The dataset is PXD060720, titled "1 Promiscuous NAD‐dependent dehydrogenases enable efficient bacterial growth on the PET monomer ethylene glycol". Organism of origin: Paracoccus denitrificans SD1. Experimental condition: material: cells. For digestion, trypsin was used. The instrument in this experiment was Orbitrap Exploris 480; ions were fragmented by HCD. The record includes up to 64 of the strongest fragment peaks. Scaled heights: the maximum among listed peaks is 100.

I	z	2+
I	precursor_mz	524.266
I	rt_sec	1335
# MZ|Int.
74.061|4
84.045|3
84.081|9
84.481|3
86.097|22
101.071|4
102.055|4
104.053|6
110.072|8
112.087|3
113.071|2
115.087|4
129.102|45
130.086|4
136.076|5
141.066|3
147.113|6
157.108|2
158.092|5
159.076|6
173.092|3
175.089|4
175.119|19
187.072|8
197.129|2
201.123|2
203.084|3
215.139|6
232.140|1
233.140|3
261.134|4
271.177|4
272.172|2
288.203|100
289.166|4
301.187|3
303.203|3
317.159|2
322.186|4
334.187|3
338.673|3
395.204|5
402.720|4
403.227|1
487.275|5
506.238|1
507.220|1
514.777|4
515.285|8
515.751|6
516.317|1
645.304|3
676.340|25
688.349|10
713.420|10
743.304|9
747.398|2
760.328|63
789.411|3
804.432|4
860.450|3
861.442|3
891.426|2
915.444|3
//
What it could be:
1. RMDEIDLR (40%)
2. RMEEVDIR (40%)
The fragments do not clearly separate these candidates.
Neutral mass: 1046.517 Da
Explained peaks (top candidate): 175.12 y1; 288.20 y2; 403.23 y3; 516.32 y4; 891.43 y7; 645.30 b5; 760.33 b6; 157.11 y1-18; 158.09 y1-17; 271.18 y2-17; 743.30 b6-17; 515.75 parent-17^2; 84.05 imm E-18; 86.10 imm L/I; 102.06 imm E; 104.05 imm M; 112.09 imm R-17